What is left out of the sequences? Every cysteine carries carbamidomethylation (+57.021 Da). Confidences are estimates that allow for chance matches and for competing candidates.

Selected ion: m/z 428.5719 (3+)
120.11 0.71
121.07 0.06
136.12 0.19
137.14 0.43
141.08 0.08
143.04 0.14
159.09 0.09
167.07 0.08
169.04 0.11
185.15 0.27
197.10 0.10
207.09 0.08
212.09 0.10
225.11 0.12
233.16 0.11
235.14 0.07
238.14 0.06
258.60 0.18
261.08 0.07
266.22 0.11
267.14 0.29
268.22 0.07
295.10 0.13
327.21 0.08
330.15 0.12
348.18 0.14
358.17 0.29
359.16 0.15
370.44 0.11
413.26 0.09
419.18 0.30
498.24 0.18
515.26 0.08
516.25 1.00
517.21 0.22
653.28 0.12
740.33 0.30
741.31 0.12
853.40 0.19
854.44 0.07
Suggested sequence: K[Label:13C(6)15N(2)]FFLSHPAYR[Label:13C(6)15N(4)] (prob. 0.99)
Molecular formula: C50[13C]12H88N10[15N]6O13; Calculated monoisotopic mass: 1282.6941 Da; Mass error: -0.2 ppm; Explained intensity: 68%; Observed mass: 1282.694 Da; Residues whose order the peaks leave open: K1-F2
Ion assignments: immonium F = 120.11, immonium Y = 136.12, b2++ = 143.04, y1-H2O = 167.07, y1 = 185.15, y4++ = 258.60, b2-H2O = 266.22, b2-NH3 = 267.14, y5++ = 327.21, y2-H2O = 330.15, y2 = 348.18, b3-H2O = 413.26, y3 = 419.18, y4-H2O = 498.24, y4 = 516.25, y4 isotope = 517.21, y5 = 653.28, y6 = 740.33, y6 isotope = 741.31, y7 = 853.40, y7 isotope = 854.44

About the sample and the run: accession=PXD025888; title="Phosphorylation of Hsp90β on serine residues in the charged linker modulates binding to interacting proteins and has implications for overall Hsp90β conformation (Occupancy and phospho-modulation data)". Source organism: Homo sapiens. Spectra from Orbitrap Fusion. The fragment scans are low resolution (about ±0.5 m/z).